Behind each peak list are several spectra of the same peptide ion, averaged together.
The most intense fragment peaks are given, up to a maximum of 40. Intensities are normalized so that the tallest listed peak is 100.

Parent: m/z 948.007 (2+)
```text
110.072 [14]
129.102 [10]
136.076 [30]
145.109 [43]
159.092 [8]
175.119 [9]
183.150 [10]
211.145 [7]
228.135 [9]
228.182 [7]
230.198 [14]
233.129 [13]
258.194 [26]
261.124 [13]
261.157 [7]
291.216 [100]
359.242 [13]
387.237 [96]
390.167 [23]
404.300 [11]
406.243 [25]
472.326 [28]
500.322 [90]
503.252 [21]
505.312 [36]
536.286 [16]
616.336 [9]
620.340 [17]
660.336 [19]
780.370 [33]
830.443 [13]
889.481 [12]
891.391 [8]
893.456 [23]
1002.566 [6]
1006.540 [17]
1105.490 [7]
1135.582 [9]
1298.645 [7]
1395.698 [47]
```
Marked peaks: 291.216 is y1 | 406.243 is y2 | 505.312 is y3 | 620.340 is y4 | 780.370 is y5 | 893.456 is y6 | 1006.540 is y7 | 1135.582 is y8 | 1298.645 is y9 | 1395.698 is y10 | 258.194 is b1 | 387.237 is b2 | 500.322 is b3 | 889.481 is b6 | 1002.566 is b7 | 230.198 is a1 | 359.242 is a2 | 472.326 is a3 | 183.150 is int LP-CO | 211.145 is int LP | 233.129 is int PY-CO | 261.124 is int PY | 390.167 is int PYE | 503.252 is int ELPY | 616.336 is int PYELL | 136.076 is imm. Y | 145.109 is tag ion
Proposed sequence: [+144.1021]-LELPYELLC[+57.0215]DVDK[+144.1021] (99%)
Formula: C80[13C]6H139N17[15N]2O26S | Calculated mass: 1894.0001 Da | Explained intensity: 85% | Bond coverage: 12 of 12

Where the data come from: Sample: Plasmodium falciparum. How were the ions fragmented? By HCD.